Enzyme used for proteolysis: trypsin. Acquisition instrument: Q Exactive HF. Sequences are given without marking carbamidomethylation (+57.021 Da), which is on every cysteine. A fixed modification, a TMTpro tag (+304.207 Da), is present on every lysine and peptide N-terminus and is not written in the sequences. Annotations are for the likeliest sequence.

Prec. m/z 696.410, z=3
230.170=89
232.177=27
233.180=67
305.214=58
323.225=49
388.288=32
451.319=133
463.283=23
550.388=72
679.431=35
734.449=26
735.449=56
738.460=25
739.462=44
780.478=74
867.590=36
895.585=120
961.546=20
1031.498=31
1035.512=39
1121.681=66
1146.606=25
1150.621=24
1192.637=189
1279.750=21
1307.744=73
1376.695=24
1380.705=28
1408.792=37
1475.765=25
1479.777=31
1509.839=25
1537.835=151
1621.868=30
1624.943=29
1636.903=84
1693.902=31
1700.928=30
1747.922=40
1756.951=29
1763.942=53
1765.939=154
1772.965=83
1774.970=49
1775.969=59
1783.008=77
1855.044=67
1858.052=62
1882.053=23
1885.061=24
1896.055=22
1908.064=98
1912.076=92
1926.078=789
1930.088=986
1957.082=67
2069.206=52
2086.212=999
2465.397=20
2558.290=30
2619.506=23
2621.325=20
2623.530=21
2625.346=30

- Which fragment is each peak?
  y(1) at 451.319, y(2) at 550.388, y(3) at 679.431, y(4) at 780.478, y(8) at 1192.637, y(9) at 1624.943, b(2) at 463.283, b(3) at 895.585, b(5) at 1121.681, b(7) at 1307.744, b(8) at 1408.792, b(9) at 1537.835, b(10) at 1636.903, a(3) at 867.590, a(7) at 1279.750, a(9) at 1509.839, tag ion at 305.214

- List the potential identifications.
  GTKPEGETEVK (99%)